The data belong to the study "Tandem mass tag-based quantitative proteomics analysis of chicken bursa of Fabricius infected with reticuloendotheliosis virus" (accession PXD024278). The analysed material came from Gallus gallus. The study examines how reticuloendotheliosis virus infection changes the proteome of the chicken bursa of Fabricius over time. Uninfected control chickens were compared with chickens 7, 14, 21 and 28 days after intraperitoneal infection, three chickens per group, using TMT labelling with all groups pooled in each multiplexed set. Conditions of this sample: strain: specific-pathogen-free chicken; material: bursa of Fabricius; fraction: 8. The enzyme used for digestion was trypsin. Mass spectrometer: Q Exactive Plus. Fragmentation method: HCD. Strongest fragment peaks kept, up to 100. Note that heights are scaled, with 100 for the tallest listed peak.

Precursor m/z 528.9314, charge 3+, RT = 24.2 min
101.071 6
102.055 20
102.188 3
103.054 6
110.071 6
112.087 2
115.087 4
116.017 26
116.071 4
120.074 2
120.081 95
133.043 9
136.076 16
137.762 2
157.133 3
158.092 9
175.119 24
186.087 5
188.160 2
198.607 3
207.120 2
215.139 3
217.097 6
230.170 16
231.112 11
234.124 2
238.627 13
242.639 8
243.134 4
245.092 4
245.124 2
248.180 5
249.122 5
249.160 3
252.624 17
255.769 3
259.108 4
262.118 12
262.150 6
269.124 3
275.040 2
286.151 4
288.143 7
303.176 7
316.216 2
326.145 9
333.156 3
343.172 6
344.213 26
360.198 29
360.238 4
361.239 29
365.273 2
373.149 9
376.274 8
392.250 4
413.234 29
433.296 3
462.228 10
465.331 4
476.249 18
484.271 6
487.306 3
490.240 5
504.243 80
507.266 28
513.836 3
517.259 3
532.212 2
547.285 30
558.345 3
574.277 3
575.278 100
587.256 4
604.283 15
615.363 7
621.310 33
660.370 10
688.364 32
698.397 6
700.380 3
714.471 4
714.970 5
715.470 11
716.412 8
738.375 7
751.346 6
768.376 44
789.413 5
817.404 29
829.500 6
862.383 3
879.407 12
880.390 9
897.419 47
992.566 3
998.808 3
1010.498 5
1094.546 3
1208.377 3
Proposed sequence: [TMT6plex]-NC[Carbamidomethyl]AIEFNFGQR (confidence 99%)
Precursor error: +0.4 ppm
Cleavages seen: 10 of 10
Protein's organism: Gallus gallus
Annotated peaks:
ion	m/z
b3	575.278
F immonium	120.081
b2	504.243
y7	897.419
y6	768.376
y5	621.310
b4	688.364
a3	547.285
b5	817.404
y3	360.198
y4	507.266
b1	344.213
y1	175.119
E immonium	102.055
a2	476.249
intact tag	230.170
y5-NH3	604.283
y7-H2O	879.407
int FN	262.118
a4	660.370
y7-NH3	880.390
C(cam) immonium	133.043
y1-NH3	158.092
y2	303.176
y6-NH3	751.346
Q immonium	101.071
y3-NH3	343.172
y8	1010.498
y4-NH3	490.240
int GQ	186.087
a5	789.413
y2-NH3	286.151
int IE	243.134
int IE-CO	215.139
int FGQ	333.156
a1	316.216
int FN-CO	234.124
R-NH3 immonium	112.087